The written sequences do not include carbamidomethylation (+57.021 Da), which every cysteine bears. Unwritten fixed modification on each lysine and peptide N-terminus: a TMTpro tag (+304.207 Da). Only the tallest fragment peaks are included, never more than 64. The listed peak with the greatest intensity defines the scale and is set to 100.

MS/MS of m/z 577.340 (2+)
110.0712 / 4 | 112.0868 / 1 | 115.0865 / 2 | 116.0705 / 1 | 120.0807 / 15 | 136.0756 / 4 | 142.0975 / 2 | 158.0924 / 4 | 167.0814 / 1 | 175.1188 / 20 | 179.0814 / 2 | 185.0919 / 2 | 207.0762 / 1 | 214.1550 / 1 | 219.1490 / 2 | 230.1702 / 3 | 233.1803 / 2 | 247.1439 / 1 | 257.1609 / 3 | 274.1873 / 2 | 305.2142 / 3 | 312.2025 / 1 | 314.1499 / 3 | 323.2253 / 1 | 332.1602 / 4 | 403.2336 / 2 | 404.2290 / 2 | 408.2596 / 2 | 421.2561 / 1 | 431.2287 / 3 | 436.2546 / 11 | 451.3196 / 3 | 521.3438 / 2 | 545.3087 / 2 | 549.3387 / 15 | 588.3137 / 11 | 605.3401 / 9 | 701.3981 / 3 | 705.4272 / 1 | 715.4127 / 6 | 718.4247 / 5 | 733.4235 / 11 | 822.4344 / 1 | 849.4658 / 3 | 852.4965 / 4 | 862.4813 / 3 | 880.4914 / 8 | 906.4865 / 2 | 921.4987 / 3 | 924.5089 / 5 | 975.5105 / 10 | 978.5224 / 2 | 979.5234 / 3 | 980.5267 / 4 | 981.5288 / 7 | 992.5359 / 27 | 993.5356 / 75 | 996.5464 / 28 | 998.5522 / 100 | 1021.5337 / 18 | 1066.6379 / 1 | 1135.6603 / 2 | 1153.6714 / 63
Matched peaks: y1 175.1188 | y2 274.1873 | y3 421.2561 | y5 605.3401 | y6 718.4247 | b1 436.2546 | b2 549.3387 | b4 733.4235 | b5 880.4914 | y1-NH3 158.0924 | y2-NH3 257.1609 | y3-NH3 404.2290 | y5-NH3 588.3137 | y6-NH3 701.3981 | b4-H2O 715.4127 | b5-H2O 862.4813 | a1 408.2596 | a2 521.3438 | a4 705.4272 | a5 852.4965 | p 1153.6714 | internal PSF-H2O 314.1499 | internal PSF 332.1602 | internal PSFV 431.2287 | immonium R-NH3 112.0868 | immonium F 120.0807 | cleaved tag 305.2142
Sequence: MLPSFVR
Confidence: 0.99
Lower-ranked matches: nothing close
Calculated monoisotopic mass: 1152.6650 Da; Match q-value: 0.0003; Protein: Hexokinase-1 (Hk1, P05708); Species: Rattus norvegicus; Stretches of unproven order: P3-S4

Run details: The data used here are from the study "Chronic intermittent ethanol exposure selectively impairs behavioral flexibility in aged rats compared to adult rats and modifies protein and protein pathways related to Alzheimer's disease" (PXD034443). Organism: Rattus norvegicus. Experimental condition: material: hippocampus; time: young adult (8 weeks old at start); tmt mix: ethanol gavage and water gavage rats; fraction: 21. Proteins were digested with trypsin. The spectra were recorded on Q Exactive HF.